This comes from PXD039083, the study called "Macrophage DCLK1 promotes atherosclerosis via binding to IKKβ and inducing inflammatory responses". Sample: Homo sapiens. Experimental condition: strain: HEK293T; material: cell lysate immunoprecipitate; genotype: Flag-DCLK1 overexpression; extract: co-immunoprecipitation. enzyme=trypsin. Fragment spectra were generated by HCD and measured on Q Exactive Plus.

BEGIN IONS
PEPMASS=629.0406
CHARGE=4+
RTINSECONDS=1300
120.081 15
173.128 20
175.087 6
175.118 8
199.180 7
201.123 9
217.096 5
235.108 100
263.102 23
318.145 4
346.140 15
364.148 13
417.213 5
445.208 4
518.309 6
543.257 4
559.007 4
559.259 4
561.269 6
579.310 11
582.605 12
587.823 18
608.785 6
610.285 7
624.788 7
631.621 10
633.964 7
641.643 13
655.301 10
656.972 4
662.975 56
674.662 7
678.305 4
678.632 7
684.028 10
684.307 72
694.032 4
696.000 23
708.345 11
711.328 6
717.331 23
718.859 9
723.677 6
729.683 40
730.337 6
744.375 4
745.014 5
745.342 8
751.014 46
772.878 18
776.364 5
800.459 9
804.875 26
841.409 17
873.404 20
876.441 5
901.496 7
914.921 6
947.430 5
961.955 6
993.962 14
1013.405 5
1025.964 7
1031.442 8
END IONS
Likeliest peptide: DFTVSAM[+15.9949]HGDM[+15.9949]DQKERDVIMR (confidence 90%)
PTMs: oxidation on M7 and oxidation on M11; Precursor error: +7.5 ppm; Cleavages seen: 12 of 20; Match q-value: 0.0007; Protein: Eukaryotic initiation factor 4A-I (EIF4A1, P60842); Residues: 296-316; Protein's organism: Homo sapiens; Order not fixed by the main ion series: D1-F2, M11-D12, Q13-D17, V18-M20
Ions assigned:
| m/z | ion |
|---|---|
| 120.08 | imm(F) |
| 173.13 | internal TV-CO |
| 175.12 | y1 |
| 201.12 | internal TV |
| 235.11 | a2 |
| 263.10 | b2 |
| 346.14 | b3-H2O |
| 364.15 | b3 |
| 445.21 | b4-H2O |
| 518.31 | y4 |
| 579.31 | y9-NH3++ |
| 582.61 | y14+++ |
| 587.82 | y9++ |
| 631.62 | y15+++ |
| 655.30 | y16+++ |
| 684.31 | y17+++ |
| 717.33 | y18+++ |
| 718.86 | y11++ |
| 751.01 | y19+++ |
| 772.88 | y13-CH4SO++ |
| 776.36 | y12++ |
| 804.88 | y13++ |
| 841.41 | y14-CH4SO++ |
| 873.40 | y14++ |
| 993.96 | y17-CH4SO++ |
| 1025.96 | y17++ |